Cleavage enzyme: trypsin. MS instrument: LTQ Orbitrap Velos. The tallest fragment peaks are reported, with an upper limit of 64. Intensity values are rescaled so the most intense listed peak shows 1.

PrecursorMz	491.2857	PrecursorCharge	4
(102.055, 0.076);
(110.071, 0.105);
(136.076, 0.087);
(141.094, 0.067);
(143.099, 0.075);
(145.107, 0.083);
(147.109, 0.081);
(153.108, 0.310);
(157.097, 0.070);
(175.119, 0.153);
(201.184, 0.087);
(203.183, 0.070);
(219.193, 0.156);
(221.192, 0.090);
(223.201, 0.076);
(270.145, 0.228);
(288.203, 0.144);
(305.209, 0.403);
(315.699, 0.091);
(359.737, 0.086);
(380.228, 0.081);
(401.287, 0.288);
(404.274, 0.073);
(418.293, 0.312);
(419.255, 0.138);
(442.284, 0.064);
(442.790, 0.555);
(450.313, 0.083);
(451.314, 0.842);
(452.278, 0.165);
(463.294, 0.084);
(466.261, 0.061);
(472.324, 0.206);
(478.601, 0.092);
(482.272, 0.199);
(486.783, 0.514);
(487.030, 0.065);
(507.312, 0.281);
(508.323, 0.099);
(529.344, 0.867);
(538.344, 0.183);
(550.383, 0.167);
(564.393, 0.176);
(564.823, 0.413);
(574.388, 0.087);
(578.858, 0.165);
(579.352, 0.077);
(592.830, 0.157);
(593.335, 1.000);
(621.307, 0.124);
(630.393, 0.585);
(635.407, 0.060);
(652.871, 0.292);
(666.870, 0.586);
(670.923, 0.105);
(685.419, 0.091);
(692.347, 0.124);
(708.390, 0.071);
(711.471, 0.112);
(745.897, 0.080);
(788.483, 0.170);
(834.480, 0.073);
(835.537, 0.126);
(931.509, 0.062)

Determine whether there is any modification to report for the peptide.
Yes. To report: an iTRAQ 8-plex tag on the N-terminus and an iTRAQ 8-plex tag on K2.

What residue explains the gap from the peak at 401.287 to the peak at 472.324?
The distance between the peaks is 71.037, which fits the residue mass of alanine (A), 71.037.

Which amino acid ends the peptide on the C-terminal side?
R = arginine.

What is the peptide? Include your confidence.
[iTRAQ8plex]-FK[iTRAQ8plex]EDGFTGALLR
Probability: 0.99

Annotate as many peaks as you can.
- 102.055: immonium E
- 175.119: y1
- 288.203: y2
- 305.209: intact tag
- 315.699: y6(2+)
- 380.228: y7-H2O(2+)
- 401.287: y3
- 442.790: b2(2+)
- 452.278: b1
- 466.261: y9-H2O(2+)
- 472.324: y4
- 486.783: p-H2O(4+)
- 487.030: p-NH3(4+)
- 507.312: b3(2+)
- 529.344: y5
- 564.823: b4(2+)
- 593.335: b5(2+)
- 630.393: y6
- 666.870: b6(2+)
- 708.390: b7-H2O(2+)
- 745.897: b8(2+)
- 834.480: y8
- 931.509: y9-H2O

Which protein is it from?
HpcH/HpaI aldolase/citrate lyase domain-containing protein (PHATRDRAFT_47363, B7G336), residues 251 to 262.

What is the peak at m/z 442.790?
Ion b2(2+) is the peak at m/z 442.790: the first 2 residues (FK), charge 2+.

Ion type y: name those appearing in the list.
y1, y2, y3, y4, y5, y6 and y8.